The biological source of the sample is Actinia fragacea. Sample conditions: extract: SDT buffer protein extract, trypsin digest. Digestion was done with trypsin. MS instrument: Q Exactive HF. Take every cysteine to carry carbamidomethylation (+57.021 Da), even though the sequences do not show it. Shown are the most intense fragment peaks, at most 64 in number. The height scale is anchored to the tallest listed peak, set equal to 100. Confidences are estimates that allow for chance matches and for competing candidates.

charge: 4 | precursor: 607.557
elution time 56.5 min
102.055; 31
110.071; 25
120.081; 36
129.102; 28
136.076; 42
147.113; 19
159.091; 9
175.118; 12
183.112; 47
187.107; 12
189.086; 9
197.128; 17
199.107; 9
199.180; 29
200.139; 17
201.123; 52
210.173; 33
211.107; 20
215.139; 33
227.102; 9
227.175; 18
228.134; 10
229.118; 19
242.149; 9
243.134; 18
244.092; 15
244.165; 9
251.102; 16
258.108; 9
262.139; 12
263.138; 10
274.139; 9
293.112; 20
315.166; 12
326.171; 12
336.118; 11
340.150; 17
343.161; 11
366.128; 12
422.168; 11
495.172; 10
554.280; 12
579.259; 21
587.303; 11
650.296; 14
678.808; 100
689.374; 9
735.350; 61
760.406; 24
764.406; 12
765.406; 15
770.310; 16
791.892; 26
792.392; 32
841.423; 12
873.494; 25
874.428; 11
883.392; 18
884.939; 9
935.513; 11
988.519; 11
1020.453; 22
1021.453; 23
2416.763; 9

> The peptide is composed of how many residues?
22 residues.

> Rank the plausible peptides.
EVELTSSVLLGAAHHLGQYCDK (99%)

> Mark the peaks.
102.055 a1+ | 110.071 H immonium | 129.102 y1-H2O+ | 136.076 Y immonium | 147.113 y1+ | 187.107 internal SV | 189.086 internal TS | 197.128 internal LT-H2O | 199.180 internal LL-CO | 201.123 a2+ | 211.107 b2-H2O+ | 215.139 internal LT | 227.175 internal LL | 229.118 b2+ | 242.149 internal LGA | 243.134 internal EL | 262.139 y2+ | 274.139 internal SSV | 340.150 b3-H2O+ | 422.168 y3+ | 554.280 b5-H2O+ | 579.259 y9++ | 650.296 y11++ | 678.808 y12++ | 735.350 y13++ | 770.310 y6+ | 791.892 y14++ | 792.392 y14++ M+1 | 841.423 y15++ | 883.392 y7+ | 884.939 y16++ | 1020.453 y8+ | 1021.453 y8+ M+1

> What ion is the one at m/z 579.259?
The peak at m/z 579.259 is assigned to y9++, which represents the last 9 residues (HHLGQYCDK), charge 2+.

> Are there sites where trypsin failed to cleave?
None were missed.